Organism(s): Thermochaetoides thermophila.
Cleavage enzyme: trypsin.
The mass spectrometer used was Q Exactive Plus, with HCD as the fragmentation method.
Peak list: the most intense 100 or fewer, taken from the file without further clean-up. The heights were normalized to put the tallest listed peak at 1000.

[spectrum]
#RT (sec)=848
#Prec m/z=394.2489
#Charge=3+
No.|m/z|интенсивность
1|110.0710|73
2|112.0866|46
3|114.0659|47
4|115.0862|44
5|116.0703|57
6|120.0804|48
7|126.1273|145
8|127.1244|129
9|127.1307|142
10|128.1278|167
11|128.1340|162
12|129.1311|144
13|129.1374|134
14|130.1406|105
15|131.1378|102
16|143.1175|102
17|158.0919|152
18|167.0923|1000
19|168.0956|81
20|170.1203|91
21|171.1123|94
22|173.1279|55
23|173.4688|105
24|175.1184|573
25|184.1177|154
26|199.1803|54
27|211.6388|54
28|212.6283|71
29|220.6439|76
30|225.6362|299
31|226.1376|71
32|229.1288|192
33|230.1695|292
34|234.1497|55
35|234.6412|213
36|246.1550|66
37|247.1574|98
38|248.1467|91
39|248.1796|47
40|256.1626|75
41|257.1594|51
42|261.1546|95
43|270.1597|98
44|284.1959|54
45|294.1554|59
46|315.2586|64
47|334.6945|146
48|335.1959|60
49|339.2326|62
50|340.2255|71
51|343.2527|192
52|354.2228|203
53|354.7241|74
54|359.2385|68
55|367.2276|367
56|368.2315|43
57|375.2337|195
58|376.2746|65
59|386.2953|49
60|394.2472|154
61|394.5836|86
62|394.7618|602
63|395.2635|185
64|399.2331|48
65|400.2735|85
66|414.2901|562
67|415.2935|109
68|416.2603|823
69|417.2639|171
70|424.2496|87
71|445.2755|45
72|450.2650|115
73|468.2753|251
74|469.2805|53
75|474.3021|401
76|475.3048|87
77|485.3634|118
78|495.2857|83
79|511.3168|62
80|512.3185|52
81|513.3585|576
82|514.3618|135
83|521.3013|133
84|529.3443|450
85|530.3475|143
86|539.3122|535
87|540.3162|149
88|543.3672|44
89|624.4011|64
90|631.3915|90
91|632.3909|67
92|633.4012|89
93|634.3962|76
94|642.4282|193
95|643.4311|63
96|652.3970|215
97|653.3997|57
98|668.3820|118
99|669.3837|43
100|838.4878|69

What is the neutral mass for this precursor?
1179.725 Da, which is the difference m/z − 1.00728 multiplied by 3.

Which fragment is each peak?
175.1184 y1 +R, 246.1550 y2 +A, 359.2385 y3 +I, 416.2603 y4 +G, 529.3443 y5 +I, 642.4282 y6 +L, 367.2276 b1 +(tmt)-H, 184.1177 b1++, 468.2753 b2 +T, 234.6412 b2++, 539.3122 b3 +A, 270.1597 b3++, 652.3970 b4 +L, 158.0919 y1-NH3, 229.1288 y2-NH3, 399.2331 y4-NH3, 450.2650 b2-H2O, 225.6362 b2-H2O++, 521.3013 b3-H2O, 261.1546 b3-H2O++, 339.2326 a1, 511.3168 a3, 624.4011 a4, 394.2472 precursor+++, 143.1175 internal-IG-CO, 171.1123 internal-IG, 284.1959 internal-LIG, 110.0710 imm. H, 112.0866 imm. R-NH3, 230.1695 whole tag, 126.1273 tag reporter, 127.1244 tag reporter, 127.1307 tag reporter, 128.1278 tag reporter, 128.1340 tag reporter, 129.1311 tag reporter, 129.1374 tag reporter, 130.1406 tag reporter, 131.1378 tag reporter, 226.1376 b2-H2O++ iso1, 368.2315 b1 iso1, 394.5836 precursor+++ iso1, 417.2639 y4 iso1, 469.2805 b2 iso1, 530.3475 y5 iso1, 540.3162 b3 iso1, 643.4311 y6 iso1, 653.3997 b4 iso1

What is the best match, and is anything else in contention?
(tmt)-HTALIGIAR
Match confidence: very high

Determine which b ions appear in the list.
b1, b2, b3 and b4.

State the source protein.
Importin beta-4 subunit-like protein (CTHT_0064500, G0SEP6, Chaetomium thermophilum), residues 403 to 411.

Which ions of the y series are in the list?
y1, y2, y3, y4, y5 and y6.

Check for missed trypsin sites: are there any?
It has none.